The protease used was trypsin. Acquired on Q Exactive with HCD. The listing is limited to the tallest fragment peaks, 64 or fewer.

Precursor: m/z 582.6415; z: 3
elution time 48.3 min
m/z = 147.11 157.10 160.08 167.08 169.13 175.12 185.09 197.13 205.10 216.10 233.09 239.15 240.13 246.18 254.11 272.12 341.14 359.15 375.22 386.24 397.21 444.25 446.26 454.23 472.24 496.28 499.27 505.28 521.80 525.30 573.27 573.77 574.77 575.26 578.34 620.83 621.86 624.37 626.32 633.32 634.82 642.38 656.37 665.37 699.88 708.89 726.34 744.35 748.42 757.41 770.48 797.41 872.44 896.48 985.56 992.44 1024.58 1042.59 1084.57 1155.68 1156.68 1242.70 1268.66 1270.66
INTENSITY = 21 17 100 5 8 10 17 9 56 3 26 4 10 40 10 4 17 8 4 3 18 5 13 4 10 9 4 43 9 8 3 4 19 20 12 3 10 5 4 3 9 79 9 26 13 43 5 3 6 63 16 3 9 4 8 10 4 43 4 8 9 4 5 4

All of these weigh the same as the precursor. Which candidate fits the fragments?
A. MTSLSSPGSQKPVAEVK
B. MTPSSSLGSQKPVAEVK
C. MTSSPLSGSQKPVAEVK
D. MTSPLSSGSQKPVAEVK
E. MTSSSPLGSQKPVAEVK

Answer: B, MTPSSSLGSQKPVAEVK. Match counts for b and y ions: 11 for A, 17 for B, 13 for C, 12 for D and 13 for E.

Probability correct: 0.99
Fragment assignments: y_1 at 147.11, int PS-CO at 157.10, int PS-H2O at 167.08, int PV-CO at 169.13, int PS at 185.09, int PV at 197.13, a_2 at 205.10, int SQ at 216.10, b_2 at 233.09, y_2 at 246.18, int PSS-H2O at 254.11, int PSS at 272.12, int PSSS at 359.15, y_3 at 375.22, int PVAE at 397.21, y_4 at 446.26, int PSSSL at 472.24, int PVAEV at 496.28, y_15^3 at 505.28, y_10^2 at 521.80, y_11^2 at 578.34, y_12^2 at 621.86, y_6-H2O at 624.37, y_6 at 642.38, y_13-H2O^2 at 656.37, y_13^2 at 665.37, y_14-H2O^2 at 699.88, y_14^2 at 708.89, y_15-H2O^2 at 748.42, y_15^2 at 757.41, y_7 at 770.48, y_9 at 985.56, y_10-H2O at 1024.58, y_10 at 1042.59, y_11 at 1155.68, y_11+i at 1156.68, y_12 at 1242.70